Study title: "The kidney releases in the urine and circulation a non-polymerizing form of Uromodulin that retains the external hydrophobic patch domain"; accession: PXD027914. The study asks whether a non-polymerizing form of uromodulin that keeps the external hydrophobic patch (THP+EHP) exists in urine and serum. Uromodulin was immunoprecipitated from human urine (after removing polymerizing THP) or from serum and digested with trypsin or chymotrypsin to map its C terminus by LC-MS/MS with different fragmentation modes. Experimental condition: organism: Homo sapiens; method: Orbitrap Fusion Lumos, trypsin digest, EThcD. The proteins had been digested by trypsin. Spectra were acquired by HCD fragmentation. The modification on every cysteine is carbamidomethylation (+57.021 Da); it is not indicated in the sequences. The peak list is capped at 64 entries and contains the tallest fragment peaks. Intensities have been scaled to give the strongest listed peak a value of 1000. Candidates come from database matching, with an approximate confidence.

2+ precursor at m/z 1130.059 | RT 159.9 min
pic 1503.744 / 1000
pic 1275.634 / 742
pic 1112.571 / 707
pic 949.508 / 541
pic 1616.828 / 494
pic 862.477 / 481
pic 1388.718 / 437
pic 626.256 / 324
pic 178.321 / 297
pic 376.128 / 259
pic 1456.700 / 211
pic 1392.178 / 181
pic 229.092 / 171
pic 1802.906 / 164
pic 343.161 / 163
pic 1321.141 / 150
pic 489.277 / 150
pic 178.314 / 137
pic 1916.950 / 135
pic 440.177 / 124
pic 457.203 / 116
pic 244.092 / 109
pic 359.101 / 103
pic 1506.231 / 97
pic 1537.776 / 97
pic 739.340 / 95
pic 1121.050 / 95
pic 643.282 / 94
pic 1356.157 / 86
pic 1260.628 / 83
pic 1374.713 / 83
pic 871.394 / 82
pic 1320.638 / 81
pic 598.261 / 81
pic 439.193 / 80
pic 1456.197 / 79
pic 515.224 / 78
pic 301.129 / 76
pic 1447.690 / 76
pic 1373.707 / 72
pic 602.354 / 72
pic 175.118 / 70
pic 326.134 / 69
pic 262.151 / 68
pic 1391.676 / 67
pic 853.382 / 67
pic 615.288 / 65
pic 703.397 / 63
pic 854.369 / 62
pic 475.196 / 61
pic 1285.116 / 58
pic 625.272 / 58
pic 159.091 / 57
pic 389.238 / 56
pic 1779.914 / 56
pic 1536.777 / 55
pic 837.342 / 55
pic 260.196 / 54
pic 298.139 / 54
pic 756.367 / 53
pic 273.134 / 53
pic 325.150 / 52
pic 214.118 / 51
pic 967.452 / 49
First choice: QDVNWIDLYYSPYINISR
ID confidence: 0.99
Matched intensity: 70%
Bonds covered: 13 of 17
Measured neutral mass: 2258.103 Da
Order not shown by the fragments: Q1-D2, P12-I14, N15-I16
Peaks accounted for:
159.091  imm W
175.118  y_1
214.118  internal VN
244.092  b_2
262.151  y_2
273.134  internal NW-CO
301.129  internal NW
325.150  b_3-H2O
326.134  b_3-NH3
343.161  b_3
439.193  b_4-H2O
440.177  b_4-NH3
457.203  b_4
489.277  y_4
515.224  internal DVNW
615.288  a_5
625.272  b_5-H2O
626.256  b_5-NH3
643.282  b_5
739.340  b_6-NH3
756.367  b_6
853.382  b_7-H2O
854.369  b_7-NH3
862.477  y_7
871.394  b_7
949.508  y_8
967.452  b_8-NH3
1112.571  y_9
1121.050  parent-H2O²⁺
1275.634  y_10
1388.718  y_11
1503.744  y_12
1616.828  y_13
1802.906  y_14
1916.950  y_15